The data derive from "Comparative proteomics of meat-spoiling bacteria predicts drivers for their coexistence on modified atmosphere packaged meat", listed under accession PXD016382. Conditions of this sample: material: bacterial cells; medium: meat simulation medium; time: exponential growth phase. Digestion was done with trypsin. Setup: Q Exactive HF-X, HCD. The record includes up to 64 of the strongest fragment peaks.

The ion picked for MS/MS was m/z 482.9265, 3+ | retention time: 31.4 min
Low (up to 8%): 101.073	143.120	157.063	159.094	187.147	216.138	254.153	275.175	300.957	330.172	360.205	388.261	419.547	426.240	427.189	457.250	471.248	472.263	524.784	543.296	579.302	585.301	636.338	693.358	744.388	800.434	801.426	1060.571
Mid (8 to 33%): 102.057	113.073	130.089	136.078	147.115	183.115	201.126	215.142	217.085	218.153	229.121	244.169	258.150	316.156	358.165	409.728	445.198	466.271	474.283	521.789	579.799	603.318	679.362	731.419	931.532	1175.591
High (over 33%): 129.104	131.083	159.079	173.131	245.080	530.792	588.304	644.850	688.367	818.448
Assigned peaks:
147.12: y1
218.15: y2
603.32: y5
731.42: y6
818.45: y7
409.73: y7²⁺
931.53: y8
466.27: y8²⁺
1060.57: y9
530.79: y9²⁺
588.30: y10²⁺
644.85: y11²⁺
688.37: y12²⁺
159.08: b2
129.10: y1-H2O
130.09: y1-NH3
201.13: y2-NH3
457.25: y4-NH3
585.30: y5-H2O
800.43: y7-H2O
801.43: y7-NH3
521.79: y9-H2O²⁺
579.30: y10-H2O²⁺
579.80: y10-NH3²⁺
636.34: y11-NH3²⁺
679.36: y12-H2O²⁺
254.15: b3-H2O
131.08: a2
244.17: a3
216.14: internal SK
217.09: internal DE-CO
229.12: internal LD
245.08: internal DE
258.15: internal KE
316.16: internal SLD
330.17: internal EIS
358.17: internal LDE
445.20: internal SLDE
471.25: internal LDEI
101.07: imm(Q)
102.06: imm(E)
Ranking:
1) ASLDEISKEQQAK, probability 0.99
Matched intensity: 81%; Bond coverage: 10 of 12; Protein match: Murein transglycosylase (CKN69_07065, A0A7Z8CYL9)